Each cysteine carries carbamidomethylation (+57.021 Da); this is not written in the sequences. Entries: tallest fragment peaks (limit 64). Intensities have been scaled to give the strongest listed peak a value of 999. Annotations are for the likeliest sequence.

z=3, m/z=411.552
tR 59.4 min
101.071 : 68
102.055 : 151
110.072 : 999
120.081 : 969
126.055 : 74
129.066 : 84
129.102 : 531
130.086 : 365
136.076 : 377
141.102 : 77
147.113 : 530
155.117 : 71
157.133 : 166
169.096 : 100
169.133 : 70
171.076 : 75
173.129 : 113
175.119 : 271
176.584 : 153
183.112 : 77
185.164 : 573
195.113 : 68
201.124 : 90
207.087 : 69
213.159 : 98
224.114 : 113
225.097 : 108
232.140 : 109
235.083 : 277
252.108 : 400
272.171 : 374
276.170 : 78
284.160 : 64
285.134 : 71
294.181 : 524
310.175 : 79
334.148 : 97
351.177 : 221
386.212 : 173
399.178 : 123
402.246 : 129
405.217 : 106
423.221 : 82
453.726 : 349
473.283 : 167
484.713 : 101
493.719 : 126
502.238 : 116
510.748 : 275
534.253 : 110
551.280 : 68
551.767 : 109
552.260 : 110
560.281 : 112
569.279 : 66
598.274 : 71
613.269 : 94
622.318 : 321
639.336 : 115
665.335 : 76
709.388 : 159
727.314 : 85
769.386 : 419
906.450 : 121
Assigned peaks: 101.071 imm Q; 102.055 imm E; 110.072 imm H; 120.081 imm F; 129.102 y1-H2O; 130.086 y1-NH3; 147.113 y1; 185.164 a2; 213.159 b2; 224.114 NH-CO internal; 252.108 NH internal; 276.170 y2-H2O; 285.134 HF internal; 294.181 y2; 310.175 b3-NH3; 351.177 VNH internal; 399.178 NHF internal; 423.221 y3; 453.726 y7++; 502.238 y8-NH3++; 510.748 y8++; 534.253 y4-NH3; 551.280 y4; 551.767 y9-NH3++; 560.281 y9++; 622.318 y5; 665.335 b6-NH3; 769.386 y6; 906.450 y7
Best candidate: LVNHFAQEFK
Estimated probability: 0.99
Modified residues: none; Theoretical neutral mass: 1231.6350 Da; Matched intensity: 64%; Backbone bonds with an ion: 9 of 9; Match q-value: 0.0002; Source protein: Heat shock 70 kDa protein cognate 4 (110678734, Q1HQZ5); Measured neutral mass: 1231.634 Da; Order taken from the database: none

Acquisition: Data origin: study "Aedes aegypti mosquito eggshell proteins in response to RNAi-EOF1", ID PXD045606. The sample analysed here came from Aedes aegypti aegypti. Conditions of this sample: material: eggshell from mature ovarian follicles; extract: 6 M guanidine hydrochloride extraction, gel band; time: 4 days after blood meal. Enzyme: trypsin. Which instrument? Q Exactive Plus.